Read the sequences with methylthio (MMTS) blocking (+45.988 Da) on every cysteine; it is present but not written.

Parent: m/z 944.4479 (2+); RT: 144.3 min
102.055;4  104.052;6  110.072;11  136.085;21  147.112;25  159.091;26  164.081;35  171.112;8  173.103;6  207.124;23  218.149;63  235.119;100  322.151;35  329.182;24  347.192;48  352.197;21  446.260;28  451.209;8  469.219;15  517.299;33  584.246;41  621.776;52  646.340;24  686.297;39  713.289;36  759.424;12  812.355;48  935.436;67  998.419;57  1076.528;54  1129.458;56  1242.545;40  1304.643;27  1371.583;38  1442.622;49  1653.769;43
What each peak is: y1 +K (147.112), y2 +A (218.149), y3 +E (347.192), y4 +V (446.260), y5 +A (517.299), y6 +E (646.340), y7 +I (759.424), y10 +GEM (1076.528), y12 +EV (1304.643), y15 +SFD (1653.769), b1 +(+26)-H (164.081), b2 +A (235.119), b3 +S (322.151), b4 +F (469.219), b5 +D (584.246), b6 +E (713.289), b7 +V (812.355), b9 +GE (998.419), b10 +M (1129.458), b11 +I (1242.545), b11^2 (621.776), b12 +E (1371.583), b12^2 (686.297), b13 +A (1442.622), y3-H2O (329.182), b4-H2O (451.209), a1 (136.085), a2 (207.124), precursor-H2O^2 (935.436), internal AV (171.112), imm E (102.055), imm M (104.052), imm H (110.072)
Match: (+26)-HASFDEVGEMIEAVEAK, probability 0.80
Precursor neutral mass: 1886.881 Da

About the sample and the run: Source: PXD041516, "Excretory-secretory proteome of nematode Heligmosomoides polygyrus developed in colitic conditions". The sample was taken from Heligmosomoides polygyrus bakeri. Sample details: material: excretory-secretory products; time: L4 stage (6 days post infection). Digestion was done with trypsin. For these measurements the instrument was LTQ Orbitrap Elite.